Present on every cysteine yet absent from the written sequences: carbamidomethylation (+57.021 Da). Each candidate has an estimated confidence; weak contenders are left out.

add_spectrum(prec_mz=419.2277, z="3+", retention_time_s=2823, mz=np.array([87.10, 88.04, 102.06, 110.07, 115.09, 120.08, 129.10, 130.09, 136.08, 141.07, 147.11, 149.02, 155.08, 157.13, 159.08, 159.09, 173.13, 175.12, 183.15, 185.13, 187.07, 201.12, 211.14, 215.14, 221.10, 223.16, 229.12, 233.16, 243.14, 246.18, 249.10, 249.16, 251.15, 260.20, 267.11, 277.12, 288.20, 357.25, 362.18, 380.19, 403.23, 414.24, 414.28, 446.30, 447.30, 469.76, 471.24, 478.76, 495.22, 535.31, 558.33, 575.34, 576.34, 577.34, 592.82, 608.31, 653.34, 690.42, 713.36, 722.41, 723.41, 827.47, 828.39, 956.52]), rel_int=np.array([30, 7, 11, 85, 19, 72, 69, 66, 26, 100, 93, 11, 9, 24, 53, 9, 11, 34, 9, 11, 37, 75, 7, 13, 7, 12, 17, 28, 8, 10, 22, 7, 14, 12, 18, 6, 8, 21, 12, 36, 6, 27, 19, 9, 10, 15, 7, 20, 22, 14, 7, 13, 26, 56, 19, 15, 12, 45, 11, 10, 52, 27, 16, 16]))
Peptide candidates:
- ADIEHLYGPLK [near certain]
Calculated monoisotopic mass: 1254.6608 Da | Backbone bonds with an ion: 10 of 10 | Protein's organism: Myxococcus xanthus
Labelled peaks: 147.11 = y1, 110.07 = Imm-H, 201.12 = internal DI-CO, 129.10 = y1-H2O, 130.09 = y1-NH3, 577.34 = y5, 159.08 = a2, 690.42 = y6, 187.07 = b2, 380.19 = internal IEH, 414.24 = y7 2+, 827.47 = y7, 136.08 = Imm-Y, 249.10 = internal EH-H2O, 495.22 = internal DIEH, 357.25 = y3, 478.76 = y8 2+, 592.82 = y10 2+, 414.28 = y4, 267.11 = internal EH, 229.12 = internal DI, 956.52 = y8, 469.76 = y8-H2O 2+, 251.15 = internal HL, 535.31 = y9 2+, 215.14 = internal IE-CO, 362.18 = internal IEH-H2O, 260.20 = y2, 223.16 = internal HL-CO, 102.06 = Imm-E, 155.08 = internal GP, 183.15 = internal PL-CO, 243.14 = internal IE, 471.24 = internal HLYG, 88.04 = Imm-D, 211.14 = internal PL

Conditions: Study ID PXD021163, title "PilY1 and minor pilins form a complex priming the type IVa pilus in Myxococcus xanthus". The sample was sourced from Myxococcus xanthus DK 1622. Conditions of this sample: strain: DK1622 derivative. Proteins were digested with trypsin. Run on Q Exactive.